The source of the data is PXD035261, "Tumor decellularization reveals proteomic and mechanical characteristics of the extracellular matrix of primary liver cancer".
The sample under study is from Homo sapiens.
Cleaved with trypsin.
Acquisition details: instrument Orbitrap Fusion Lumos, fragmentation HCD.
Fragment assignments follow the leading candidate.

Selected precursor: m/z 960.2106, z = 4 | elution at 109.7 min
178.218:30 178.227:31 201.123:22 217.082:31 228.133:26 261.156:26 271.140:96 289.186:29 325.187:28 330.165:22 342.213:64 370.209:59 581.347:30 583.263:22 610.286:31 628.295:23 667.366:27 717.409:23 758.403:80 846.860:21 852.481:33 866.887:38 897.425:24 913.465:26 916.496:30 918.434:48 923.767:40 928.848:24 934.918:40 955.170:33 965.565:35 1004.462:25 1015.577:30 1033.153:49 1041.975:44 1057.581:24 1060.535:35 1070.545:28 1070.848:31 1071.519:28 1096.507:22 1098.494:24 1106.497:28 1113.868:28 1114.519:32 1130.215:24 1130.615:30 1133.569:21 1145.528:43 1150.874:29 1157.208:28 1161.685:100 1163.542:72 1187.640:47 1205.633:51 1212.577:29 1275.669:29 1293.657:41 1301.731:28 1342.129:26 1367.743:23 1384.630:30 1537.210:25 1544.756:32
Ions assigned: 289.186 (y3); 758.403 (y8); 918.434 (y9); 934.918 (y17++); 1041.975 (y19++); 1106.497 (y20++); 1212.577 (y22++); 1384.630 (y25++); 1033.153 (y28+++); 1070.848 (y29+++); 1113.868 (y30+++); 271.140 (b3); 370.209 (b4); 628.295 (b6); 1070.545 (b10); 1145.528 (b31+++); 201.123 (y2-NH3); 610.286 (b6-H2O); 342.213 (a4); 330.165 (ELS internal)
Peptide: VGNVQ[+0.9840]ELSELSEQVLETLHDAM[+15.9949]HETLC[+57.0215]PGVTDAAK
How sure: 0.80
Precursor neutral mass: 3836.813 Da